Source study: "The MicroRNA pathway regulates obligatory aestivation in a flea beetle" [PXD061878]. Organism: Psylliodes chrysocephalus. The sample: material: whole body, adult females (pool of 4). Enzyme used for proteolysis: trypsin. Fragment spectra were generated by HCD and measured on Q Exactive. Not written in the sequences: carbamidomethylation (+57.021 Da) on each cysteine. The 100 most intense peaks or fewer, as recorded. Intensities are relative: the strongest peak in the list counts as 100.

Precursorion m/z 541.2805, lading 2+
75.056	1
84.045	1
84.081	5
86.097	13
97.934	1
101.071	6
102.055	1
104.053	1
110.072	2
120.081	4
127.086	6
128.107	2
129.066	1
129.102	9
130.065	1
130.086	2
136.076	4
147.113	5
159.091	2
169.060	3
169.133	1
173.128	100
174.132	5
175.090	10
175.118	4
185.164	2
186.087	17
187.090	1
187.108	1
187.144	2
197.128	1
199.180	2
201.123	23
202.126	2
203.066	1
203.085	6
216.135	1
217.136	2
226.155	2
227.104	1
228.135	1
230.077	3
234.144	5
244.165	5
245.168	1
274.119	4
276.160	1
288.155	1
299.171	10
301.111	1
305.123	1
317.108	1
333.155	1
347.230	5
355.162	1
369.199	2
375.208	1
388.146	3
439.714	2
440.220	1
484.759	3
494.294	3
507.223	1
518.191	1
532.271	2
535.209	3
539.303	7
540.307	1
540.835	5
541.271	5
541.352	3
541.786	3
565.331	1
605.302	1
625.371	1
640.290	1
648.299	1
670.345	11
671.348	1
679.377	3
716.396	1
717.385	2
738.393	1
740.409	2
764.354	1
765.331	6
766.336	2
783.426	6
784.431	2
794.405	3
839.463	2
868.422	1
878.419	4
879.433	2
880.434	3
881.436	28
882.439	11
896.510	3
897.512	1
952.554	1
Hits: {"TVSDNAFLSK": 0.99}
Modifications: none | Mass error: +1.2 ppm | Explained intensity: 55% | Cleavages seen: 8 of 9 | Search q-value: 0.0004 | Taxon: Psylliodes chrysocephalus | Precursor neutral mass: 1080.546 Da
Peak labels: 173.128 = a2 | 881.436 = y8 | 201.123 = b2 | 86.097 = imm. L/I | 882.439 = y8 iso1 | 129.102 = y1-H2O | 147.113 = y1 | 174.132 = a2 iso1 | 234.144 = y2 | 347.230 = y3 | 84.081 = imm. K-NH3 | 120.081 = imm. F | 679.377 = y6 | 388.146 = int SDNA | 494.294 = y4 | 794.405 = y7 | 230.077 = int DN | 532.271 = parent-H2O^2 | 202.126 = b2 iso1 | 130.086 = y1-NH3 | 203.066 = int SD | 333.155 = int NAF | 216.135 = y2-H2O | 317.108 = int SDN | 565.331 = y5 | 288.155 = b3 | 301.111 = int DNA | 187.108 = int VS
Another precursor seems to contribute: GQLIMGIGHR (2+, m/z 541.30): 175.118 = y1 | 186.087 = b2 | 299.171 = b3 | 369.199 = y3 | 539.303 = y5 | 670.345 = y6 | 783.426 = y7 | 896.510 = y8